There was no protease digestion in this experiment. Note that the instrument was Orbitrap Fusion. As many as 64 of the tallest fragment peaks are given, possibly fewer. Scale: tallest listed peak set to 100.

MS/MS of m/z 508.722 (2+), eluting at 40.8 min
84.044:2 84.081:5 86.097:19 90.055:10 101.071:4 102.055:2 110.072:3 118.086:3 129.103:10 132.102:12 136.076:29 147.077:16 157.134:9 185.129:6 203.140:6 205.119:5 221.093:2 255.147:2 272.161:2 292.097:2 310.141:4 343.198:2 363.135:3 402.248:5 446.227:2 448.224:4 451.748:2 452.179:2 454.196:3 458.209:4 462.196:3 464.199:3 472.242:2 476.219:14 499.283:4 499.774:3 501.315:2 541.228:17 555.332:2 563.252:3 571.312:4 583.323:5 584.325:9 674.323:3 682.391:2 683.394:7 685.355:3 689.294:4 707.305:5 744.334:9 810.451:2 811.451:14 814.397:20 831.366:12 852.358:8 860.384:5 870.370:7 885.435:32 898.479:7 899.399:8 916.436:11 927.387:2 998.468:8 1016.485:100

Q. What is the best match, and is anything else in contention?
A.
* ASM(ox)GLSGSYGA: 0.99

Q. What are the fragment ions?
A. immonium Y (136.076), immonium L/I (86.097), y(6) (541.228), y(2) (147.077), b(5) (476.219), y(1) (90.055), b(9)-H2O (852.358), a(10) (899.399), b(9) (870.370), b(8) (707.305), a(5) (448.224), b(8)-H2O (689.294), y(3) (310.141), b(5)-H2O (458.209), b(4) (363.135), y(5) (454.196), b(6) (563.252), internal SM(ox)G (292.097), b(10) (927.387)
Probable co-eluting peptide: KVDEVGGEAL, charge 2, m/z 508.77; its peaks: y(1) (132.102), y(2) (203.140), b(3) (343.198), y(5) (446.227), b(4) (472.242), b(5) (571.312), b(7) (685.355), b(8) (814.397), b(9) (885.435)